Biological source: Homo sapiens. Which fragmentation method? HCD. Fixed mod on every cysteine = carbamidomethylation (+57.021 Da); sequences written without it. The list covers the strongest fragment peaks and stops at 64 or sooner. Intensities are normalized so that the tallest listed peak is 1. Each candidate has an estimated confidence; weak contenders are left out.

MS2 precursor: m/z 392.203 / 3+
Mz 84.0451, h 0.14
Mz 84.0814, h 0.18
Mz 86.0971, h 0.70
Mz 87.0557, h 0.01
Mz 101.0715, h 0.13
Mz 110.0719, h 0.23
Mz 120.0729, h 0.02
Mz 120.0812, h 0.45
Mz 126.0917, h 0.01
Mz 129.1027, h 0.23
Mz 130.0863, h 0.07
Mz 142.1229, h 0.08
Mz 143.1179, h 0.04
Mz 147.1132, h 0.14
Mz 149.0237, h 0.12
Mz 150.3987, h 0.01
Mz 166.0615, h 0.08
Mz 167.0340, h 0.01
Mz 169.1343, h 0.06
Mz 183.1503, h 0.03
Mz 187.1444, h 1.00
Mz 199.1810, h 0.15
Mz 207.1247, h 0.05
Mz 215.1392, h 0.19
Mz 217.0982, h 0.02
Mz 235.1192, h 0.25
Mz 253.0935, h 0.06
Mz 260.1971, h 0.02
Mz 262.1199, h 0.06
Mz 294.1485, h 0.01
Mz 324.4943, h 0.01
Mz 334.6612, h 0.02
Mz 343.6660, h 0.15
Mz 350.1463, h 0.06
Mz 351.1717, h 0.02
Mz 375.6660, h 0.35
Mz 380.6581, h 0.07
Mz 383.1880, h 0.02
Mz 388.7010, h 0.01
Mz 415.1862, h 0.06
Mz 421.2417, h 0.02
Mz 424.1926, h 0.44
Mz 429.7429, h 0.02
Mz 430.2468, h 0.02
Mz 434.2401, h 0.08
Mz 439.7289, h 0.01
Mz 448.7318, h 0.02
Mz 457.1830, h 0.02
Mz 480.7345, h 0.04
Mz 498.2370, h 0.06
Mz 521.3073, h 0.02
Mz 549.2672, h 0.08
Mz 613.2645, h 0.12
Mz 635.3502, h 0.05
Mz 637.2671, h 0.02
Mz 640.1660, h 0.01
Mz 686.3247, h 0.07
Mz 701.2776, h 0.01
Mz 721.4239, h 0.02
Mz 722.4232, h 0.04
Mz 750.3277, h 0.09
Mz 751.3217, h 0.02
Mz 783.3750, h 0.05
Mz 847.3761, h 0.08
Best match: TLIPHDFGM[+15.9949]K (99%)
Modified residues: oxidation on M9
Monoisotopic mass: 1173.5852 Da
Intensity explained: 79%
Bond coverage: 8 of 9
Order taken from the database: T1-L2
Identified fragments: 187.1444 = a2+ | 86.0971 = imm(L/I) | 120.0812 = imm(F) | 424.1926 = y7++ | 375.6660 = y6++ | 235.1192 = PH internal | 110.0719 = imm(H) | 129.1027 = y1-H2O+ | 215.1392 = b2+ | 84.0814 = imm(K-NH3) | 343.6660 = y6-CH4SO++ | 147.1132 = y1+ | 613.2645 = y5+ | 750.3277 = y6+ | 434.2401 = y4-CH4SO+ | 847.3761 = y7+ | 549.2672 = y5-CH4SO+ | 686.3247 = y6-CH4SO+ | 130.0863 = y1-NH3+ | 498.2370 = y4+ | 350.1463 = PHD internal | 253.0935 = HD internal | 415.1862 = y7-H2O++ | 783.3750 = y7-CH4SO+ | 207.1247 = PH-CO internal | 480.7345 = y8++ | 448.7318 = y8-CH4SO++ | 351.1717 = y3+ | 457.1830 = HDFG internal | 294.1485 = y2+